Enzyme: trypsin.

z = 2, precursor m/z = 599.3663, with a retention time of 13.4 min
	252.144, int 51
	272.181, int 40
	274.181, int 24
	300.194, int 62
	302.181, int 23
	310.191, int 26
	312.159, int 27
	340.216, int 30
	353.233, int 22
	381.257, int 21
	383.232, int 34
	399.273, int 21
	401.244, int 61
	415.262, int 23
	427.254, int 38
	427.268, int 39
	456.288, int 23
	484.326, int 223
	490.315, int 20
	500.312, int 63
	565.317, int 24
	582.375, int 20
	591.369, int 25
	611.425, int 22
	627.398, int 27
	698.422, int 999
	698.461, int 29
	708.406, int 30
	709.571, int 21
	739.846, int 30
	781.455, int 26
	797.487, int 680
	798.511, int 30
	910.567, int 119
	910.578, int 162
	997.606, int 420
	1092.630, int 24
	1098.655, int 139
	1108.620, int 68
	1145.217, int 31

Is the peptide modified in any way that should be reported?
No.

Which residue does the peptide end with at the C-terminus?
Arginine (R).

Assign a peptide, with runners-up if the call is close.
VTSLVVDIVPR
Estimated probability: 0.99

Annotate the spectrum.
* 300.194 = SLV internal
* 353.233 = y3-H2O
* 383.232 = b4-H2O
* 401.244 = b4
* 427.254 = LVVD internal
* 484.326 = y4
* 500.312 = b5
* 698.422 = y6
* 797.487 = y7
* 910.567 = y8
* 997.606 = y9
* 1098.655 = y10

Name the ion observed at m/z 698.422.
m/z 698.422, ion y6, the last 6 residues (VDIVPR), charge 1+.